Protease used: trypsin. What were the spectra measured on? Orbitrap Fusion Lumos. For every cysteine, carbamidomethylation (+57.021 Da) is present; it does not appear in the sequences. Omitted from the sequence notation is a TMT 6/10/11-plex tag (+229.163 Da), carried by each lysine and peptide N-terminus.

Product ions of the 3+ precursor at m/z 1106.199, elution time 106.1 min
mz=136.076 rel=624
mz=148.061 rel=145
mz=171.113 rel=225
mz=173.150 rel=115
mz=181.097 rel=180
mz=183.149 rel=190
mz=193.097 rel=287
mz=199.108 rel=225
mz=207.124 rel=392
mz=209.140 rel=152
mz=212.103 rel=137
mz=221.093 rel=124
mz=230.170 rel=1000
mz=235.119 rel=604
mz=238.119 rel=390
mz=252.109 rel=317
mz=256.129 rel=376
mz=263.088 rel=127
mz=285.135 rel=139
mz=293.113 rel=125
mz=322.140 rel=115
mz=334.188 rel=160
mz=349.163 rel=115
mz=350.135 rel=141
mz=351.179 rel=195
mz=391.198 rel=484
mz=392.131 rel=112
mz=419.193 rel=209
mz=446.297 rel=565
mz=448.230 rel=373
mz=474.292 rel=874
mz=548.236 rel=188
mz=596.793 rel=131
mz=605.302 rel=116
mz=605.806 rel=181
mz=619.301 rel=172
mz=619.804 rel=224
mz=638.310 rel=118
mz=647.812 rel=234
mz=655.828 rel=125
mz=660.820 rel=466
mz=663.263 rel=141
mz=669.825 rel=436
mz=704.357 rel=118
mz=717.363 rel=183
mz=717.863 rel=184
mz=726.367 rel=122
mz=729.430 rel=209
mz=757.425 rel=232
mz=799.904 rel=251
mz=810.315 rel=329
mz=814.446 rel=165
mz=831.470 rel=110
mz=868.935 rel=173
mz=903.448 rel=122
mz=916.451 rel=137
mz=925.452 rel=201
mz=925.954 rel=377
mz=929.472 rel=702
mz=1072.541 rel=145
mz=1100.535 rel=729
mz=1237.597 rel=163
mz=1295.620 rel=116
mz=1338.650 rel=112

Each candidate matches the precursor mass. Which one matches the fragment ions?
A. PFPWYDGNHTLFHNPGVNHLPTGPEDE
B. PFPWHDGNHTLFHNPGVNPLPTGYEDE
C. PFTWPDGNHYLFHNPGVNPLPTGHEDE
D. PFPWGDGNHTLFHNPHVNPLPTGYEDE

D fits best.

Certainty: 99%
Matched peaks:
  136.076 imm(Y)
  148.061 y(1)
  171.113 internal-PT-CO
  181.097 internal-PT-H2O
  193.097 internal-GY-CO
  199.108 internal-PT
  207.124 internal-PH-CO
  212.103 internal-NP
  221.093 internal-GY
  230.170 whole tag
  235.119 internal-PH
  238.119 internal-PTG-H2O
  252.109 internal-NH
  256.129 internal-PTG
  263.088 y(2)
  285.135 internal-FH
  293.113 internal-YE
  322.140 internal-TGY
  334.188 internal-PHV
  349.163 internal-HNP
  350.135 internal-GYE
  351.179 internal-HVN
  392.131 y(3)
  419.193 internal-PTGY
  446.297 a(2)
  448.230 internal-NPHV
  474.292 b(2)
  548.236 internal-PTGYE
  619.301 b(9)++
  619.804 b(9)++ M+1
  660.820 b(10)-H2O++
  663.263 internal-PTGYED
  669.825 b(10)++
  717.363 b(11)-H2O++
  717.863 b(11)-H2O++ M+1
  726.367 b(11)++
  729.430 a(4)
  757.425 b(4)
  799.904 b(12)++
  810.315 y(7)
  814.446 b(5)
  916.451 b(14)-H2O++
  925.452 b(14)++
  925.954 b(14)++ M+1
  929.472 b(6)
  1072.541 a(8)
  1100.535 b(8)
  1237.597 b(9)
  1338.650 b(10)